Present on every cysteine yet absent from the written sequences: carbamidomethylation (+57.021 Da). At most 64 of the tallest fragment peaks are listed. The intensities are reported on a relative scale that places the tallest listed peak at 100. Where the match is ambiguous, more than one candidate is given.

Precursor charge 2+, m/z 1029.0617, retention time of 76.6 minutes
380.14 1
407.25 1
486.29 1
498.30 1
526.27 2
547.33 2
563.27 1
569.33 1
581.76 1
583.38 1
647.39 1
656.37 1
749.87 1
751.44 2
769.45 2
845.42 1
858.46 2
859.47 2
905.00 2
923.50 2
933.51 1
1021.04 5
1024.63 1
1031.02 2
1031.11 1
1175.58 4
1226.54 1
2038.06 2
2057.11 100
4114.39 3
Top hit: LLDSINILHDNYVGTLTR
Assignment confidence: probable
Elemental formula: C91H149N25O29
Calculated monoisotopic mass: 2056.0953 Da
Precursor error: +6.6 ppm
Intensity explained: 78%
Observed mass: 2056.109 Da
Order taken from the database: L1-D3, S4-N6, H9-D10, N11-V13, G14-R18
Matched peaks:
| m/z | ion |
|---|---|
| 547.33 | y5+ |
| 923.50 | y8+ |
| 1175.58 | y10+ |
| 858.46 | y15++ |
| 656.37 | b6+ |
| 769.45 | b7+ |
| 749.87 | y13-NH3++ |
| 751.44 | b7-H2O+ |
| 933.51 | b17-NH3++ |
| 2057.11 | p+ |

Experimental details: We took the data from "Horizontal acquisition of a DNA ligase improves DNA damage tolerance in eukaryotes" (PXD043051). This one is from Adineta vaga. Experimental condition: material: whole animal soluble protein extract. The protease here was trypsin. MS/MS acquired on timsTOF Pro.